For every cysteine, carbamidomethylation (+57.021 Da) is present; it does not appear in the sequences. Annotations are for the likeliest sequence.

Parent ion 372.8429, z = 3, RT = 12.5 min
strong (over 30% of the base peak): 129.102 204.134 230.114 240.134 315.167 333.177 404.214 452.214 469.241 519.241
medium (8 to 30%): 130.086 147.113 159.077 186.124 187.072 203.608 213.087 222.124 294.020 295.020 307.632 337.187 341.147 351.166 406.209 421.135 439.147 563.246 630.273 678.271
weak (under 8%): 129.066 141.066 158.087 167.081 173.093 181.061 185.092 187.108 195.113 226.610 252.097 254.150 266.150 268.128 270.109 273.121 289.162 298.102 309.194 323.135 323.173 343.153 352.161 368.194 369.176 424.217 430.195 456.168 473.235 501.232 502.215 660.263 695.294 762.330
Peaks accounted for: 147.11: y1 +K, 204.13: y2 +G, 333.18: y3 +E, 404.21: y4 +A, 519.24: y5 +D, 762.33: y7 +DQ, 430.20: y8^2+ +P, 129.10: y1-H2O, 130.09: y1-NH3, 186.12: y2-H2O, 187.11: y2-NH3, 315.17: y3-H2O, 158.09: y3-H2O^2+, 501.23: y5-H2O, 502.22: y5-NH3, 630.27: y6-NH3, 240.13: b2-H2O, 337.19: b3-H2O, 452.21: b4-H2O, 226.61: b4-H2O^2+, 695.29: b6-H2O, 159.08: internal-DA-CO, 185.09: internal-PD-CO, 187.07: internal-DA, 213.09: internal-PD, 341.15: internal-PDQ, 469.24: internal-KPDQ
Candidates:
1. EKPDQDAEGK - 99%
Modified residues: none
Mass error: -2.3 ppm
Share of listed intensity explained: 74%
Bonds covered: 7 of 9
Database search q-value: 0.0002
Observed mass: 1115.507 Da
Stretches of unproven order: E1-K2, D4-Q5

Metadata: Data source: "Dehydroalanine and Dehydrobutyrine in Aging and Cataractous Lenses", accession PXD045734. Species of origin: Homo sapiens. Proteolysis: trypsin. Precursors were fragmented using HCD; instrument: Q Exactive.